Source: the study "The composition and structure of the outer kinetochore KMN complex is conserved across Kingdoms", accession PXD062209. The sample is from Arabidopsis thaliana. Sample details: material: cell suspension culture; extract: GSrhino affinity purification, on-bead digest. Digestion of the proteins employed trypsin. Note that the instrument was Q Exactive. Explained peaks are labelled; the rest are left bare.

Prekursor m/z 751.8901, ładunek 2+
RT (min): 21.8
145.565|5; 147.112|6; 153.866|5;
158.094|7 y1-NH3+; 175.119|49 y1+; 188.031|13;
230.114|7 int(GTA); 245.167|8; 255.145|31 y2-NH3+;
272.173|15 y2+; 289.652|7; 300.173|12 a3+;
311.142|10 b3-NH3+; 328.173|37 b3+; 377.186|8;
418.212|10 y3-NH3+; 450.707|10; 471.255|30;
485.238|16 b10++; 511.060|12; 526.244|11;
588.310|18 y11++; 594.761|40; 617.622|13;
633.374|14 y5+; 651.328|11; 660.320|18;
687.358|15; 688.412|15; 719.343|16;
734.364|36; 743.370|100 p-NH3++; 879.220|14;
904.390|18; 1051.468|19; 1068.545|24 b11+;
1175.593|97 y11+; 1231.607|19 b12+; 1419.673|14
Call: NGRPSGTAEVVYPR, 0.90
Elemental formula: C64H103N21O21
Theoretical neutral mass: 1501.7637 Da
Share of listed intensity explained: 57%
Measured neutral mass: 1501.766 Da